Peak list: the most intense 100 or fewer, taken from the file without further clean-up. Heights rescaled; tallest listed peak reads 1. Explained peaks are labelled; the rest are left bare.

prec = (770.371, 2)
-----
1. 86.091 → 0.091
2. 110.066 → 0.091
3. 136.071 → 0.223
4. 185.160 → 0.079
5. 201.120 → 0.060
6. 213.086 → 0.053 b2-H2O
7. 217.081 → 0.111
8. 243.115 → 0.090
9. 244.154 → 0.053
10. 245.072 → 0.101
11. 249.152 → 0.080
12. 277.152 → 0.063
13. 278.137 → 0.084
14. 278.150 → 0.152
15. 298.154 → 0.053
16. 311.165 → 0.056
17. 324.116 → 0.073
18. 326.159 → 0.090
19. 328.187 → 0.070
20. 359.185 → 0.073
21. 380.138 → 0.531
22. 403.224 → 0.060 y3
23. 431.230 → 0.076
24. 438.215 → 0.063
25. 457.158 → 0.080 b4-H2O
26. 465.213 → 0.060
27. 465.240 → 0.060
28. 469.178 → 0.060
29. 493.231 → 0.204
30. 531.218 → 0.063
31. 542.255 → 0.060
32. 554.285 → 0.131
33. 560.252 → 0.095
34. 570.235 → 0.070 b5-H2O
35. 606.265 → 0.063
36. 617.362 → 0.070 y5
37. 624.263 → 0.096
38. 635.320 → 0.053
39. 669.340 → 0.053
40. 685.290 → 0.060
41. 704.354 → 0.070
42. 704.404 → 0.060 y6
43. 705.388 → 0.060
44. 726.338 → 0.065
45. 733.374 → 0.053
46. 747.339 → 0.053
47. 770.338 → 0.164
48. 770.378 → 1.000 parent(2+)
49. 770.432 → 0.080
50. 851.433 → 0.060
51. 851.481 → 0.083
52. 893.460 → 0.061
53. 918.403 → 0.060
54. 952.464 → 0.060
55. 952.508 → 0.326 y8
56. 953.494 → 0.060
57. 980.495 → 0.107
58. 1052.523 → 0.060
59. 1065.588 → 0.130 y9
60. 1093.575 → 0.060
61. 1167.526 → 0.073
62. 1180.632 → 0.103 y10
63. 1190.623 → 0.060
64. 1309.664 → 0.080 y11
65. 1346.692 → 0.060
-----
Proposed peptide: ETEDITFSTLVER
Confidence: 0.99
Chemical formula: C66H106N16O26 | Monoisotopic mass: 1538.7464 Da | Explained intensity: 30% | Bond coverage: 7 of 12 | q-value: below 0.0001 | Measured neutral mass: 1538.727 Da

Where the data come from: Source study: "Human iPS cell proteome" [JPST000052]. Sample origin: Homo sapiens. The protease here was trypsin. The peptides were measured on TripleTOF 5600.